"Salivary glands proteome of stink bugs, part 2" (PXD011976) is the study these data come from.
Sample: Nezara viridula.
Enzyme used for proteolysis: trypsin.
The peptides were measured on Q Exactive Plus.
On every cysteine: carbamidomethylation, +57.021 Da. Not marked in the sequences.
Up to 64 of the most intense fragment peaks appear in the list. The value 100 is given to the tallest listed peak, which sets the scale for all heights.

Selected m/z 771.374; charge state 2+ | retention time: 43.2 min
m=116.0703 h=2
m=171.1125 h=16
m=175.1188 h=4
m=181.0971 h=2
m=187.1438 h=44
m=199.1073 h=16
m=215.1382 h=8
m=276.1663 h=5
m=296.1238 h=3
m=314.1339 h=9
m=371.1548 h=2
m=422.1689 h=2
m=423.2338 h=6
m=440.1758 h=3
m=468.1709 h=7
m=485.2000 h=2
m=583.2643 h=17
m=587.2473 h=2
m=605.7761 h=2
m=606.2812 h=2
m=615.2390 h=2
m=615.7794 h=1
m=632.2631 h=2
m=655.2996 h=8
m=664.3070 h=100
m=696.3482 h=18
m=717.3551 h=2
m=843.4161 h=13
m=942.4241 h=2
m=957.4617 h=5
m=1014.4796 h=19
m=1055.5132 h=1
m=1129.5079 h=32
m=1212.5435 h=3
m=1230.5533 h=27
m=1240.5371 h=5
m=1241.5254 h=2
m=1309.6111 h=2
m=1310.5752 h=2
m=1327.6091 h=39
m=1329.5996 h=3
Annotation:
- y1+ +R, 175.1188
- y2+ +T, 276.1663
- y3+ +F, 423.2338
- y4+ +C, 583.2643
- y5+ +L, 696.3482
- y6+ +F, 843.4161
- y7+ +N, 957.4617
- y8+ +G, 1014.4796
- y9+ +D, 1129.5079
- y10+ +T, 1230.5533
- y10++, 615.7794
- y11+ +P, 1327.6091
- y11++, 664.3070
- b2+ +TI, 215.1382
- y10-H2O+, 1212.5435
- y11-NH3+, 1310.5752
- y11-H2O++, 655.2996
- a2+, 187.1438
- internal-PT-CO, 171.1125
- internal-PT-H2O, 181.0971
- internal-PT, 199.1073
- internal-PTD-H2O, 296.1238
- internal-PTD, 314.1339
- internal-PTDG, 371.1548
- internal-PTDGN, 485.2000
- internal-PTDGNF, 632.2631
Candidates:
1) TIPTDGNFLCFTR [near certain, 99%]
PTMs: only the fixed ones | Protein match: Aldehyde dehydrogenase domain-containing protein (NEZAVI_LOCUS14082, A0A9P0HQM2) | Measured neutral mass: 1540.733 Da | Residues whose order the peaks leave open: T1-I2